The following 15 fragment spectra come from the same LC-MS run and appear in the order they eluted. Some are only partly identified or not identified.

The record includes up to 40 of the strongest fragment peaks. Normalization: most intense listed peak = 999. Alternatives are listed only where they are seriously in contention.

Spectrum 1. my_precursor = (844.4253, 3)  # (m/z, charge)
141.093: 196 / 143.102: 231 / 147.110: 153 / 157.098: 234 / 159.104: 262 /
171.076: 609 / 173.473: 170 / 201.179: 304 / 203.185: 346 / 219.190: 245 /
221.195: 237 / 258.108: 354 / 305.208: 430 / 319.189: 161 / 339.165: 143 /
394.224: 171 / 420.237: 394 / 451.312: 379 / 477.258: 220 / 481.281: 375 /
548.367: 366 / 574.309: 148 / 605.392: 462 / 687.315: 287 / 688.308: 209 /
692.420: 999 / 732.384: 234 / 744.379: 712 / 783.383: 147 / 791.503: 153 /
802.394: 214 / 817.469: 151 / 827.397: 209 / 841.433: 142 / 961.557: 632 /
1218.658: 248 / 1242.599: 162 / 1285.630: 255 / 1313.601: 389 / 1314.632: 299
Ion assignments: y(1) +K[+304.2054] at 451.312, y(2) +P at 548.367, y(3) +G at 605.392, y(4) +S at 692.420, y(7) +P[+15.9949]GV at 961.557, y(7)(2+) at 481.281, y(10) +P[+15.9949]GS at 1218.658, b(1) +[+304.2054]-D at 420.237, b(2) +G at 477.258, b(3) +P at 574.309, b(5) +P[+15.9949]G at 744.379, b(6) +P at 841.433, b(11) at 1242.599, int(GV) at 157.098, int(P[+15.9949]G) at 171.076, int(P[+15.9949]GS) at 258.108
Peptide matches:
* [+304.2054]-DGPP[+15.9949]GPP[+15.9949]GSSGAP[+15.9949]GSP[+15.9949]GVSGPK[+304.2054] (0.70)

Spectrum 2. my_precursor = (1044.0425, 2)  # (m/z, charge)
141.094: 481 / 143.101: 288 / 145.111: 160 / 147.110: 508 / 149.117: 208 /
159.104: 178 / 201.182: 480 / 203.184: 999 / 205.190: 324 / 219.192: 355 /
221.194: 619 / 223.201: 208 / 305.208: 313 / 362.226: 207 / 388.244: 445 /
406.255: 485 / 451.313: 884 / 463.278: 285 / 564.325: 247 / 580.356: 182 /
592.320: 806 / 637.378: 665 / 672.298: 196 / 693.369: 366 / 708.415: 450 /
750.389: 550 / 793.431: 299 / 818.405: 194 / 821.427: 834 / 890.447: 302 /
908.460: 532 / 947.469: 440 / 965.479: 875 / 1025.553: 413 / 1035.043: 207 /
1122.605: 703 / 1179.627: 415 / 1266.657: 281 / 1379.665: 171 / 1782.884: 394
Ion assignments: y(1) +K[+304.2054] at 451.313, y(2) +E at 580.356, y(3) +G at 637.378, y(4) +A at 708.415, y(7) +P[+15.9949]GF at 1025.553, y(8) +P at 1122.605, y(9) +G at 1179.627, y(10) +S at 1266.657, b(1) +[+304.2054]-T at 406.255, b(2) +G at 463.278, b(3) +E at 592.320, b(4) +T at 693.369, b(5) +G at 750.389, b(6) +A at 821.427, b(7) +S at 908.460, b(8) +G at 965.479, b(12) at 1379.665, b(7)-18 at 890.447, b(8)-18 at 947.469, a(3) at 564.325, a(6) at 793.431, precursor-18(2+) at 1035.043
Peptide matches:
* [+304.2054]-TGETGASGPP[+15.9949]GFAGEK[+304.2054] (0.70)

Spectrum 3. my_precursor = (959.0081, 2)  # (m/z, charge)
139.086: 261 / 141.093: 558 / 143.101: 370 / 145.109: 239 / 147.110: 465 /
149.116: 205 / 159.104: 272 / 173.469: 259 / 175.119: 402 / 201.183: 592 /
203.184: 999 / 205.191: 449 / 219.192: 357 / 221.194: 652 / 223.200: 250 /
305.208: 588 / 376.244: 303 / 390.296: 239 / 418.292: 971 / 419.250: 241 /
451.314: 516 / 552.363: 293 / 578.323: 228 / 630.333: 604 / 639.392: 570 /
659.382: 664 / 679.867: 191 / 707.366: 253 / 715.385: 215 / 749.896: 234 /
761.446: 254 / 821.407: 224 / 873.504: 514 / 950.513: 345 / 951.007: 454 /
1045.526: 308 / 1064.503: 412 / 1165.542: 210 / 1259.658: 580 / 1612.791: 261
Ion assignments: y(1) +K[+304.2054] at 451.314, y(2) +T at 552.363, y(3) +S at 639.392, b(1) +[+304.2054]-I at 418.292, b(2) +C[+57.0215] at 578.323, b(3) +E at 707.366, b(4) +N at 821.407, b(6) +QD at 1064.503, b(7) +T at 1165.542, a(1) at 390.296, whole tag at 305.208
Peptide matches:
* [+304.2054]-IC[+57.0215]ENQDTISTK[+304.2054] (0.99)

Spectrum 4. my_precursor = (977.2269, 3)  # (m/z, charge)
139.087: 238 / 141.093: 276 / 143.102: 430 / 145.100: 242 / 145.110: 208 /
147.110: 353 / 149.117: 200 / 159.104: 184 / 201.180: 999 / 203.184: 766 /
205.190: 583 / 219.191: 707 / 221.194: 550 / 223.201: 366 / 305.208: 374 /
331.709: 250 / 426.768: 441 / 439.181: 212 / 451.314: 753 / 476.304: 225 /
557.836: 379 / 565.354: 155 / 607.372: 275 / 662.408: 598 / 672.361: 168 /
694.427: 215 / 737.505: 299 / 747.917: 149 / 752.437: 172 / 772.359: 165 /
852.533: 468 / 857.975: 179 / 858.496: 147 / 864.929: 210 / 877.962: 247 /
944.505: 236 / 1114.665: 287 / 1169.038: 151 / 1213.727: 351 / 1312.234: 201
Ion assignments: y(1) +K[+304.2054] at 451.314, y(6)(2+) at 694.427, y(9)(2+) +PDD at 857.975, b(1) +[+304.2054]-K[+304.2054] at 737.505, b(2) +D at 852.533, b(2)(2+) at 426.768, b(3)(2+) +V at 476.304, b(4) +Y at 1114.665, b(4)(2+) at 557.836, b(5) +V at 1213.727, b(5)(2+) at 607.372, whole tag at 305.208
Peptide matches:
* [+304.2054]-K[+304.2054]DVYVPDDK[+304.2054]EEFVK[+304.2054] isolated at M+2 (0.99)

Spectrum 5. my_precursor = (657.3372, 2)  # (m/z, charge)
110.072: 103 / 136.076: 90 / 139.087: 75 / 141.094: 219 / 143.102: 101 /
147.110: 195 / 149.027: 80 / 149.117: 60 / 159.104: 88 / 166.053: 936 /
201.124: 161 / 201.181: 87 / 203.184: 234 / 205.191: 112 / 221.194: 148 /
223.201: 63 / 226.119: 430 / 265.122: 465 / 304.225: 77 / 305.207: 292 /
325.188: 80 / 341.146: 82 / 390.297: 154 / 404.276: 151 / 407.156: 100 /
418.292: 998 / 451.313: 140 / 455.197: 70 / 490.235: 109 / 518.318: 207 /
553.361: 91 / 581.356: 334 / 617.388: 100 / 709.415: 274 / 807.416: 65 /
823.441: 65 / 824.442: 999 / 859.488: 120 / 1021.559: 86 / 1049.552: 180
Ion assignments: y(1) +M[+15.9949] at 166.053, y(2) +V at 265.122, y(4) +PQ at 490.235, b(1) +[+304.2054]-I at 418.292, b(2) +Y at 581.356, b(3) +Q at 709.415, b(4) +D at 824.442, b(6) +PQ at 1049.552, y(2)-64 at 201.124, b(4)-17 at 807.416, a(1) at 390.297, a(2) at 553.361, a(6) at 1021.559, int(PQ) at 226.119, int(PQV) at 325.188, int(QDP) at 341.146, int(YQD) at 407.156, Imm-Y at 136.076
Peptide matches:
* [+304.2054]-IYQDPQVM[+15.9949] (0.99)

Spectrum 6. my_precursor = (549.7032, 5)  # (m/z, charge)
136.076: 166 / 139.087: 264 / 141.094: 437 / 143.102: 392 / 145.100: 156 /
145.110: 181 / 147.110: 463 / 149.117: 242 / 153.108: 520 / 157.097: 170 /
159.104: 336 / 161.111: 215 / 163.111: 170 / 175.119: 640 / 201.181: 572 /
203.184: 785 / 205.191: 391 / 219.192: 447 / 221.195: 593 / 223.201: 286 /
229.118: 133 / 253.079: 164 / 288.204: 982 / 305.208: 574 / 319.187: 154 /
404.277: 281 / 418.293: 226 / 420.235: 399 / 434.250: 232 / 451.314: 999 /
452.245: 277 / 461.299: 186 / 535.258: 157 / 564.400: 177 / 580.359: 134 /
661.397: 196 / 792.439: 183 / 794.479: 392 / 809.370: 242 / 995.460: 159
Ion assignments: y(1) +K[+304.2054] at 451.314, y(2) +E at 580.359, y(4) +PD at 792.439, y(6)(2+) +PK[+304.2054] at 661.397, b(1) +[+304.2054]-M[+15.9949] at 452.245, b(6) at 995.460
Peptide matches:
* [+304.2054]-M[+15.9949]LDAEDIVNTPK[+304.2054]PDEK[+304.2054] isolated at M+1 (0.80)

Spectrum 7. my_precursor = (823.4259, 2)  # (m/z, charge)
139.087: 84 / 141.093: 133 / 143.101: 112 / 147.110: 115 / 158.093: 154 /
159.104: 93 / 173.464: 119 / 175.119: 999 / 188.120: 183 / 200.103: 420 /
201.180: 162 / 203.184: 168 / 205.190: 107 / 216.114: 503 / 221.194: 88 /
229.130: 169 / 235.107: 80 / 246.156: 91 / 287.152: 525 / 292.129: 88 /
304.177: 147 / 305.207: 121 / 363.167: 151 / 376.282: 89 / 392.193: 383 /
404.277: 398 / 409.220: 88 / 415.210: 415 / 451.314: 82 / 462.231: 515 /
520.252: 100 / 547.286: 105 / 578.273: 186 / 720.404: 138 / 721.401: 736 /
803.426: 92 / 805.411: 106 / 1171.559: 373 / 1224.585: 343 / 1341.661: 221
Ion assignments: y(1) +R at 175.119, y(4) +ASE at 462.231, y(7) +LLD at 803.426, y(10) +EQE[-18.0106] at 1171.559, y(1)-17 at 158.093, y(11)-18 at 1224.585
Peptide matches:
* [+304.2054]-VAEQE[-18.0106]LLDASER (0.20)
* [+304.2054]-VAE[-18.0106]QELLDASER (0.15)
The doubt is over which residue is modified.

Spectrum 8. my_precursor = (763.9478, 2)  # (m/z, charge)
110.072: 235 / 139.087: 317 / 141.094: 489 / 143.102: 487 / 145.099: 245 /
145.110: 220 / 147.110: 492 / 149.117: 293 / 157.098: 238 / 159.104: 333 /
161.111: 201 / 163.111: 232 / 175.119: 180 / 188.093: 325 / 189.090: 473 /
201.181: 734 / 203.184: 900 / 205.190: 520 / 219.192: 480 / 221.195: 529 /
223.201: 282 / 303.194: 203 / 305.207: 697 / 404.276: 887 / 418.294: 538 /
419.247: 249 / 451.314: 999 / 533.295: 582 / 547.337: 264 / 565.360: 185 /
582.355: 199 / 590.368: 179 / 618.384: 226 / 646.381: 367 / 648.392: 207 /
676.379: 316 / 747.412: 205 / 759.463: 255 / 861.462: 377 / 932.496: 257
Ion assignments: y(1) +K[+304.2054] at 451.314, y(2) +M at 582.355, b(1) +[+304.2054]-V at 404.276, b(2) +W at 590.368
Peptide matches:
* [+304.2054]-VWAANVMK[+304.2054] (0.35)

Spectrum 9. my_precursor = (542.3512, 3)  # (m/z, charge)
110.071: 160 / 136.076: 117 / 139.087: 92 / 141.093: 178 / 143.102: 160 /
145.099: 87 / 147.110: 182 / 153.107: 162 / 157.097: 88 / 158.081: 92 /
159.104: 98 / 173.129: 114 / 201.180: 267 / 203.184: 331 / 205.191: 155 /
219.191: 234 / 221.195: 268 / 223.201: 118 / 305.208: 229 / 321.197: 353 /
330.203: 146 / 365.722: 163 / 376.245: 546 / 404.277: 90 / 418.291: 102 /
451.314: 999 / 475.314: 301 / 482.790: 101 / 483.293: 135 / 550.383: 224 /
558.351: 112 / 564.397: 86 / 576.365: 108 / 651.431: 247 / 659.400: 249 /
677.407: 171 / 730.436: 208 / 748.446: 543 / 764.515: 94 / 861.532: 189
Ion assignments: y(1) +K[+304.2054] at 451.314, y(2) +V at 550.383, y(3) +T at 651.431, y(4) +L at 764.515, b(1) +[+304.2054]-A at 376.245, b(2) +V at 475.314, b(3) +T at 576.365, b(4) +T at 677.407, b(5) +A at 748.446, b(6) +I at 861.532, b(3)-18 at 558.351, b(4)-18 at 659.400, b(5)-18 at 730.436, whole tag at 305.208
Peptide matches:
* [+304.2054]-AVTTAILTVK[+304.2054] (0.99)

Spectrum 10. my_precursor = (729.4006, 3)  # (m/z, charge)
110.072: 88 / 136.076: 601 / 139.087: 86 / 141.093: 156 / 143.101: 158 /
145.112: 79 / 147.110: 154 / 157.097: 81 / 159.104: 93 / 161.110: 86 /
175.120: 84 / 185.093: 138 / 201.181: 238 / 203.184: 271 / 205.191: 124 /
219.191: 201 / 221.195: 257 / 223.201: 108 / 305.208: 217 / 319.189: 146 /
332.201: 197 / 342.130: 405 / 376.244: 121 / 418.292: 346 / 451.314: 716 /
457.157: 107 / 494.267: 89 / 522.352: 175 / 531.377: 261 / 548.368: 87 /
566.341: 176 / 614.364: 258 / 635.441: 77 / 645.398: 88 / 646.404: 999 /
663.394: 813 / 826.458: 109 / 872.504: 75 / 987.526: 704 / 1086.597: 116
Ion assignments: y(1) +K[+304.2054] at 451.314, y(2) +D at 566.341, y(3) +P at 663.394, y(3)(2+) at 332.201, y(4) +Y at 826.458, b(1) +[+304.2054]-L at 418.292, b(2) +L at 531.377, b(3) +D at 646.404, b(5) +PE at 872.504, b(6) +D at 987.526, b(7) +V at 1086.597, int(DPE) at 342.130, int(DPED) at 457.157, Imm-Y at 136.076
Peptide matches:
* [+304.2054]-LLDPEDVATTYPDK[+304.2054] isolated at M+1 (0.75)
* [+304.2054]-IIDPEDVATTYPDK[+304.2054] isolated at M+1 (0.25)
The sequence fits with Ile and with Leu.

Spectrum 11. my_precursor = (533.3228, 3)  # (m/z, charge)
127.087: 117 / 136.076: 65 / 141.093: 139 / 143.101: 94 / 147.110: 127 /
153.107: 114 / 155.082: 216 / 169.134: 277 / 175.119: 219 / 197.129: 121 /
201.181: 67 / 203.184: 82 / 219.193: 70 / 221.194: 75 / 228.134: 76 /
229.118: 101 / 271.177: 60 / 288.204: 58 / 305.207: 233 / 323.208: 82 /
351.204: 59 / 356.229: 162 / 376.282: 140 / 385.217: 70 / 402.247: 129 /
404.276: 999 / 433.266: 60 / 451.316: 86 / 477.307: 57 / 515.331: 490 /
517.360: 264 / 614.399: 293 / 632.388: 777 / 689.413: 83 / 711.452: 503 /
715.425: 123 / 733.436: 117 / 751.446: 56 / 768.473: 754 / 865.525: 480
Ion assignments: y(1) +R at 175.119, y(2) +L at 288.204, y(3) +N at 402.247, y(4) +L at 515.331, y(5) +V at 614.399, y(6) +P at 711.452, y(6)(2+) at 356.229, y(7) +G at 768.473, y(8) +P at 865.525, y(8)(2+) at 433.266, b(2) +[+304.2054]-VL at 517.360, b(3) +D at 632.388, b(4) +T at 733.436, y(2)-17 at 271.177, y(3)-17 at 385.217, y(7)-17 at 751.446, b(4)-18 at 715.425, a(1) at 376.282, int(PG-28) at 127.087, int(PG) at 155.082, int(PV-28) at 169.134, int(PV) at 197.129, int(LN) at 228.134, int(LD) at 229.118, int(PGPV) at 351.204
Peptide matches:
* [+304.2054]-VLDTPGPVLNLR (0.99)

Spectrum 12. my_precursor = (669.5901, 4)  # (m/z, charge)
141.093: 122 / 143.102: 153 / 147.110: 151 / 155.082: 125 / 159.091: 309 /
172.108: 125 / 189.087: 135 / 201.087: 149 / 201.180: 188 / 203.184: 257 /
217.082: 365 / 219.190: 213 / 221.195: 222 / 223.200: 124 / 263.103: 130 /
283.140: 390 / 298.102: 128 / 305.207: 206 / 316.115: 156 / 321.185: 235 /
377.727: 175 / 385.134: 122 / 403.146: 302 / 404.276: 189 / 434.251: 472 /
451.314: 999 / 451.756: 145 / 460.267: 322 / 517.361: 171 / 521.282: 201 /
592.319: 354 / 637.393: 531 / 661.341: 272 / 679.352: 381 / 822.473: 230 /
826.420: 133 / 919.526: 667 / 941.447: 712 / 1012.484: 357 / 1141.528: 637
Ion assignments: y(1) +K[+304.2054] at 451.314, y(2) +W at 637.393, y(4) +GQ at 822.473, y(5) +P at 919.526, y(5)(2+) at 460.267, b(1) +[+304.2054]-E at 434.251, b(2) +S at 521.282, b(3) +A at 592.319, b(4) +S at 679.352, b(5) +F at 826.420, b(6) +D at 941.447, b(7) +A at 1012.484, b(8) +E at 1141.528, y(5)-17(2+) at 451.756, b(4)-18 at 661.341, int(PG) at 155.082, int(SE-28) at 189.087, int(AE) at 201.087, int(SE) at 217.082, int(FD) at 263.103, int(PGQ) at 283.140, int(DAE-18) at 298.102, int(DAE) at 316.115, int(SEAD) at 403.146, Imm-W at 159.091
Peptide matches:
* [+304.2054]-ESASFDAEISEADVPGQWK[+304.2054] isolated at M+1 (0.99)

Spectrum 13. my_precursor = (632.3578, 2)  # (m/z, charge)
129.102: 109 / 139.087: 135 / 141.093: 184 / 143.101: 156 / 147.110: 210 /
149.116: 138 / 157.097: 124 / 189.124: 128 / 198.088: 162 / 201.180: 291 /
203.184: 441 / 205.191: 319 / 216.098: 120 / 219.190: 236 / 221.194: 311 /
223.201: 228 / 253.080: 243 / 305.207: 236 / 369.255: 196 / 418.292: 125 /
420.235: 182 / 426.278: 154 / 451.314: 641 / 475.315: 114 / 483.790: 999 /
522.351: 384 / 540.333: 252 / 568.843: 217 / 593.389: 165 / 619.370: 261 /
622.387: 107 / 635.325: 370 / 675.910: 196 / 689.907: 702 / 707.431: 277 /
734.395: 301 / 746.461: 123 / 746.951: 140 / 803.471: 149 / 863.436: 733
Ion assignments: y(2) +GL at 189.124, b(1) +[+304.2054]-D at 420.235, b(4) +GSA at 635.325, b(5) +V at 734.395, b(6) +E at 863.436
Peptide matches:
* [+304.2054]-DGSAVEIVGL (0.99)

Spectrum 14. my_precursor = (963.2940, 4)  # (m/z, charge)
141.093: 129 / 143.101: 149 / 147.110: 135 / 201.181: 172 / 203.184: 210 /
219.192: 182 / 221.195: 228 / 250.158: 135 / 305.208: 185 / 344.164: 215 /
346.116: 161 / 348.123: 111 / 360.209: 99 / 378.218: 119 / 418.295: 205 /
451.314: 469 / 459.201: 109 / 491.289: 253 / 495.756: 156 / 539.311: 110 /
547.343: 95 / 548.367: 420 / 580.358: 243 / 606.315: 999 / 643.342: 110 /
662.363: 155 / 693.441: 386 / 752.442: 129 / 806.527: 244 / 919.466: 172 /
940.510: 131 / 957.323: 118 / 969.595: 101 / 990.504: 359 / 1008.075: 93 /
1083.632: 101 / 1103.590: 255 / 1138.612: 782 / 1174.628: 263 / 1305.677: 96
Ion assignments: y(1) +K[+304.2054] at 451.314, y(2) +P at 548.367, b(2) +[+304.2054]-FS at 539.311, b(9)(2+) at 752.442, b(14)(2+) at 1008.075
Peptide matches:
* [+304.2054]-FSPPSPPGK[+304.2054]PVVTDITENAATVSWTLPK[+304.2054] isolated at M+1 (0.55)

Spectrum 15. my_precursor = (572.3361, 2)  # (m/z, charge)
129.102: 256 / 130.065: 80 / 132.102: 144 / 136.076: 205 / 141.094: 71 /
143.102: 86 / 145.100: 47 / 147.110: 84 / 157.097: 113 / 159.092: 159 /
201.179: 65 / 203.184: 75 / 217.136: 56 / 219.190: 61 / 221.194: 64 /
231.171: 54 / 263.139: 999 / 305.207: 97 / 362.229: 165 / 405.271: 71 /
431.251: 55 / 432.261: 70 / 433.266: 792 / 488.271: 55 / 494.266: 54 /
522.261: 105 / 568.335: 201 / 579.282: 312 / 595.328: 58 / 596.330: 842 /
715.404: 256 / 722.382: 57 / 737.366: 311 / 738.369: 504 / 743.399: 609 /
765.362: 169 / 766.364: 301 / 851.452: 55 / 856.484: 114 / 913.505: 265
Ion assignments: y(1) +L at 132.102, y(2) +V at 231.171, b(1) +[+304.2054]-Q at 433.266, b(2) +Y at 596.330, b(3) +F at 743.399, b(4) +I at 856.484, b(5) +G at 913.505, a(1) at 405.271, a(2) at 568.335, a(3) at 715.404, int(GV-28) at 129.102, int(GV) at 157.097, Imm-Y at 136.076
Peptide matches:
* [+304.2054]-QYFIGVL (0.98)

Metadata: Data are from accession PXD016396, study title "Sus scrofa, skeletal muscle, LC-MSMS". The origin of the sample is Sus scrofa domesticus. Proteins were digested with trypsin. Fragmentation by HCD; spectra measured on Orbitrap Fusion.